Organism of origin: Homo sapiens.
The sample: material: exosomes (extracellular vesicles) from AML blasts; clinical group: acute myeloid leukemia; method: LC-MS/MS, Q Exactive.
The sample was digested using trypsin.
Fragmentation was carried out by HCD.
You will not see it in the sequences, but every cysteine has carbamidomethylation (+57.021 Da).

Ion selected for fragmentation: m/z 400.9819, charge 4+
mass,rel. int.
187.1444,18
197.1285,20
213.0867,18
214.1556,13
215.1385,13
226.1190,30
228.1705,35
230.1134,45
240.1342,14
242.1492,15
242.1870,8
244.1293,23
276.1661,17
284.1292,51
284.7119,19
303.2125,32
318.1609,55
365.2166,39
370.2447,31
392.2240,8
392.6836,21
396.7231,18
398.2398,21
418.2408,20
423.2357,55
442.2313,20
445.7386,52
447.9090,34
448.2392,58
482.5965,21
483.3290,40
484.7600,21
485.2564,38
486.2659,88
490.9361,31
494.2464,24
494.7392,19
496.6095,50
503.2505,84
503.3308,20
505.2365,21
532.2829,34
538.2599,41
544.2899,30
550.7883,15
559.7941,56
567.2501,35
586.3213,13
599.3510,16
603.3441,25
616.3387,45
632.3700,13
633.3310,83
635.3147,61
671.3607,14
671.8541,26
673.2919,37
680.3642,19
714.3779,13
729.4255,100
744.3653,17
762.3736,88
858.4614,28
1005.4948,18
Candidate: LKQLIDKETNDRK
Estimated probability: 99%
Theoretical neutral mass: 1599.8944 Da
Intensity explained: 38%
Protein: Desmoplakin (DSP, P15924)
Species: Homo sapiens
Neutral mass: 1599.898 Da
Peak assignments: 242.19: b2, 303.21: y2, 370.24: b3, 396.72: precursor-NH3^4, 418.24: y3, 445.74: y7^2, 483.33: b4, 494.25: y8-H2O^2, 494.74: y8-NH3^2, 496.61: y12^3, 503.25: y8^2, 532.28: y4, 550.79: y9-H2O^2, 559.79: y9^2, 616.34: y10^2, 633.33: y5, 671.36: y11-H2O^2, 671.85: y11-NH3^2, 680.36: y11^2, 744.37: y6-H2O, 762.37: y6, 1005.49: y8